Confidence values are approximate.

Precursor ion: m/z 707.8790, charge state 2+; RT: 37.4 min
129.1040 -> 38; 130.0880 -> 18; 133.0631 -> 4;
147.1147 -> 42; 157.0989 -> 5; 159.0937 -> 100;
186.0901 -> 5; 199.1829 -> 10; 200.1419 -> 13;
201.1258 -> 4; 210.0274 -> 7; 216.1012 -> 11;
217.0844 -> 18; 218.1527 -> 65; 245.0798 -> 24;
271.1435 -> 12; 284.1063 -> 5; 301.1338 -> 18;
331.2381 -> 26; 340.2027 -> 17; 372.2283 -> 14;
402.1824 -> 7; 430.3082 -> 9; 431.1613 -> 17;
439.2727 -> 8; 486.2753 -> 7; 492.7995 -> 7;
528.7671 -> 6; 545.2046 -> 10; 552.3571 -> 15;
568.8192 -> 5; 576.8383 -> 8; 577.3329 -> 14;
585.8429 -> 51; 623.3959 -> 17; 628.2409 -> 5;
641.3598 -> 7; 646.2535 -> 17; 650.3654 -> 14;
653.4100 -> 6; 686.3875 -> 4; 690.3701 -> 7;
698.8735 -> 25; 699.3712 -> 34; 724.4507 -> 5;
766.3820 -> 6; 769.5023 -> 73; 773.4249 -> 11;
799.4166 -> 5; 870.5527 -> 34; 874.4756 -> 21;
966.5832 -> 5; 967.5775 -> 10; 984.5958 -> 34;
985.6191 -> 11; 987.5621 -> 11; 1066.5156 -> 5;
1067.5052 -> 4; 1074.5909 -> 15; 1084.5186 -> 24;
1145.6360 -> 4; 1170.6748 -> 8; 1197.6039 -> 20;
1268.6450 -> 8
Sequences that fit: {"DEWNTPNKVIAK": "99%"}
Mass error: +12.9 ppm | Matched intensity: 82% | Bond coverage: 9 of 11 | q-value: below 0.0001 | Source protein: D-alanyl carrier protein (dltC, A0AB35FYA6) | Protein positions: 61-72 | Order not fixed by the main ion series: P6-K8
Peaks accounted for:
147.11	y1
218.15	y2
331.24	y3
430.31	y4
769.50	y7
870.55	y8
984.60	y9
492.80	y9^2
1170.67	y10
585.84	y10^2
650.37	y11^2
245.08	b2
431.16	b3
545.20	b4
646.25	b5
1084.52	b9
1197.60	b10
1268.65	b11
129.10	y1-H2O
130.09	y1-NH3
200.14	y2-H2O
201.13	y2-NH3
966.58	y9-H2O
967.58	y9-NH3
576.84	y10-H2O^2
577.33	y10-NH3^2
641.36	y11-H2O^2
628.24	b5-H2O
1066.52	b9-H2O
217.08	a2
698.87	p-H2O^2
699.37	p-NH3^2
216.10	int. NT
301.13	int. WN
340.20	int. PNK
402.18	int. WNT
439.27	int. PNKV
552.36	int. PNKVI
623.40	int. PNKVIA
159.09	W immonium
Likely co-fragmented peptide: GVNASLTSTVNPQK [z=2] - b2 157.10, b3 271.14, y3 372.23, y4 486.28, y6 686.39, y7 773.42, y8 874.48, y9 987.56, y10 1074.59, y11 1145.64

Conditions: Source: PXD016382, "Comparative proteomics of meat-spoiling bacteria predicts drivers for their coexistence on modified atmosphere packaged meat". Proteolysis: trypsin. Data were collected with HCD fragmentation on Q Exactive HF-X.